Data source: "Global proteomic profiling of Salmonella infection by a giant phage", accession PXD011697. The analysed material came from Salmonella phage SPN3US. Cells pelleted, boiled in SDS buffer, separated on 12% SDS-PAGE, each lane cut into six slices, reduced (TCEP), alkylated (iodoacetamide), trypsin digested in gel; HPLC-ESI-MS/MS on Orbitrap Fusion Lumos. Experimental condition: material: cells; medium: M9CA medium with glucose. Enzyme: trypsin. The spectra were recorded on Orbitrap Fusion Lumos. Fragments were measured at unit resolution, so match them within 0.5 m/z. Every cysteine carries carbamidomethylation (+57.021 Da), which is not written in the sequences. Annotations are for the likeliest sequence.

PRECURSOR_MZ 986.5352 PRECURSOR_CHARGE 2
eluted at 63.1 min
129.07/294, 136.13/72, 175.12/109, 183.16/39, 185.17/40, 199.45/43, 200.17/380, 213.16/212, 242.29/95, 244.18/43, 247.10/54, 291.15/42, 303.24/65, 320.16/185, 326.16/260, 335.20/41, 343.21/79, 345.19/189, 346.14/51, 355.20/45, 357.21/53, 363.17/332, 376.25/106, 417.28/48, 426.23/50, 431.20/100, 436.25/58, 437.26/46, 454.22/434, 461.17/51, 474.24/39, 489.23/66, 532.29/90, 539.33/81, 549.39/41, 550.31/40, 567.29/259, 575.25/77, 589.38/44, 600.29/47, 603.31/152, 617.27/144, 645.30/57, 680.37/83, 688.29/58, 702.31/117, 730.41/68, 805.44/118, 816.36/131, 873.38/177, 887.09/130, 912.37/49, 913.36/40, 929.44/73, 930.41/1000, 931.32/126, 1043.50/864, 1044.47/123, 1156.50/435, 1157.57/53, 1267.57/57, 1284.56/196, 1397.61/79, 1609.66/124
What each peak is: 175.12 y1 +R | 303.24 y3 +GA | 431.20 y5 +GA | 532.29 y6 +T | 603.31 y7 +A | 702.31 y8 +V | 873.38 y10 +GN | 930.41 y11 +G | 1043.50 y12 +I | 1156.50 y13 +I | 1284.56 y14 +Q | 1397.61 y15 +L | 1609.66 y17 +PD | 805.44 y17(2+) | 887.09 y18(2+) +Y | 200.17 b2 +AK | 363.17 b3 +Y | 575.25 b5 +PD | 688.29 b6 +L | 929.44 b8 +QI | 357.21 y4-17 | 1267.57 y14-17 | 183.16 b2-17 | 345.19 b3-18 | 335.20 a3 | 816.36 y9 or b7 | 136.13 imm(Y) | 931.32 y11 13C | 1044.47 y12 13C | 1157.57 y13 13C
Leading candidate: AKYPDLQIIGGNVATGAGAR
Posterior probability: 99%
Bond coverage: 14 of 19 | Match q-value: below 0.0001